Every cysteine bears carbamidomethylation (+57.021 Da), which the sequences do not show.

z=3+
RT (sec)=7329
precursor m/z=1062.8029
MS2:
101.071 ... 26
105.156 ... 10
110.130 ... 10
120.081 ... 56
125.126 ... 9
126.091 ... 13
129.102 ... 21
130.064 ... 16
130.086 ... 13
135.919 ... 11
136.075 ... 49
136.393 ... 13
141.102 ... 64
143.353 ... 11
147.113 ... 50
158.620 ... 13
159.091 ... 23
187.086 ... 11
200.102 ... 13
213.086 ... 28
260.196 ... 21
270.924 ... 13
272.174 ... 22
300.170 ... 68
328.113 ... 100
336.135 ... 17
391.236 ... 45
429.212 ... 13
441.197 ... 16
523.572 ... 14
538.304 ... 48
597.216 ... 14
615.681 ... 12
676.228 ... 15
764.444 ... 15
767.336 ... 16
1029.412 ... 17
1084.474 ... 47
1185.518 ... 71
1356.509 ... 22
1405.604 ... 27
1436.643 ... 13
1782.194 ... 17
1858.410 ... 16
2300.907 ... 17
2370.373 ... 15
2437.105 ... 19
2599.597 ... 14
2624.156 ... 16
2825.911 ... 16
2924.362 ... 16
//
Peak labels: y1 at 147.113, y2 at 260.196, y3 at 391.236, y4 at 538.304, y9 at 1084.474, y10 at 1185.518, y12 at 1405.604, y13++ at 767.336, b2 at 300.170, b3 at 429.212, b9 at 1029.412, b12 at 1356.509, y1-H2O at 129.102, y1-NH3 at 130.086, a2 at 272.174, internal-AQ at 200.102, internal-PD at 213.086, internal-DPD at 328.113, internal-GMF at 336.135, internal-PDDL at 441.197, imm Q at 101.071, imm F at 120.081, imm Y at 136.075, imm W at 159.091
Proposed sequence: LWEEDSGPDPDDLLAQGYTDDQGMFMLK
Certainty: probable
Molecular formula: C139H204N32O50S2
Calculated monoisotopic mass: 3185.3845 Da
Precursor mass error: +0.7 ppm
Matched intensity: 66%
Bond coverage: 12 of 27
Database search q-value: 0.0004
Observed mass: 3185.387 Da
Stretches of unproven order: L1-W2, E4-D9, P10-D12, L13-A15, G17-Y18, D20-M24

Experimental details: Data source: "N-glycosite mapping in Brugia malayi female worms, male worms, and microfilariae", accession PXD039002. Species sampled: Brugia malayi. Experimental condition: material: whole worms; time: adult female; treatment: PNGase F deglycosylation in 18O water; extract: total tryptic peptides (no enrichment). For digestion, trypsin was used. Tandem mass spectra were obtained on Q Exactive by means of HCD fragmentation.